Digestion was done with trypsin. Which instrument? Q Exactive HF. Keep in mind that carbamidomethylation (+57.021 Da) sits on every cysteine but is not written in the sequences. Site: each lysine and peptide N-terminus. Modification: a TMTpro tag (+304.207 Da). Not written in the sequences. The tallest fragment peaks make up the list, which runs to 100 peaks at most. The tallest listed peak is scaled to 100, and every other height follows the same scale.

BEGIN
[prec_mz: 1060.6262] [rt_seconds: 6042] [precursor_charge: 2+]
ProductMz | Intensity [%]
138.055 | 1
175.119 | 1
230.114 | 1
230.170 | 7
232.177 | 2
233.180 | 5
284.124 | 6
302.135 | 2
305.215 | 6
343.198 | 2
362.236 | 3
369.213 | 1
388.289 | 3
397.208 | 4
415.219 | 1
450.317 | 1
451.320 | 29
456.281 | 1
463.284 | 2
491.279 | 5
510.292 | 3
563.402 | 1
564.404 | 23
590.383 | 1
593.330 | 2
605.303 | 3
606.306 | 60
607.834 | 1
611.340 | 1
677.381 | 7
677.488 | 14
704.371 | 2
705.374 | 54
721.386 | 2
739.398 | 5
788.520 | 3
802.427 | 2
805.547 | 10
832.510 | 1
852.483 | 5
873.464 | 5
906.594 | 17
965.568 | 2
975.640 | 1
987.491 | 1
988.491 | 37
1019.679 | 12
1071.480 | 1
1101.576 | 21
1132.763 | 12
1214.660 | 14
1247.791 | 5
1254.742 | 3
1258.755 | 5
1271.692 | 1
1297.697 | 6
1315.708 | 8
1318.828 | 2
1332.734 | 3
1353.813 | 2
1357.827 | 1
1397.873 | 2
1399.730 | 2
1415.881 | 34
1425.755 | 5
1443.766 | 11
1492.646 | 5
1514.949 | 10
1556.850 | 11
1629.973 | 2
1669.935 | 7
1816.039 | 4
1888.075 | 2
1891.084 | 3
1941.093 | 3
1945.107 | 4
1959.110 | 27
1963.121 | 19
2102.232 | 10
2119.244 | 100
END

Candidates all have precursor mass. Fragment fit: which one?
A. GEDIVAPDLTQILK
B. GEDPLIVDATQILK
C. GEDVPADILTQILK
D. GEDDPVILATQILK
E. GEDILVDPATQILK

The answer is C. Per candidate, the matched b and y ions number 17 for A, 15 for B, 25 for C, 15 for D and 15 for E.

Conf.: firm
Labelled peaks: 451.32: y1+, 564.40: y2+, 677.49: y3+, 805.55: y4+, 906.59: y5+, 1019.68: y6+, 1132.76: y7+, 1247.79: y8+, 1318.83: y9+, 1415.88: y10+, 1514.95: y11+, 1629.97: y12+, 362.24: b1+, 491.28: b2+, 606.31: b3+, 705.37: b4+, 802.43: b5+, 873.46: b6+, 988.49: b7+, 1101.58: b8+, 1214.66: b9+, 1315.71: b10+, 1443.77: b11+, 1556.85: b12+, 1669.94: b13+, 788.52: y4-NH3+, 1397.87: y10-H2O+, 1297.70: b10-H2O+, 1425.76: b11-H2O+, 463.28: a2+, 677.38: a4+, 230.11: int TQ, 284.12: int PAD, 343.20: int LTQ, 397.21: int PADI, 456.28: int ILTQ, 510.29: int PADIL, 611.34: int PADILT, 305.22: intact tag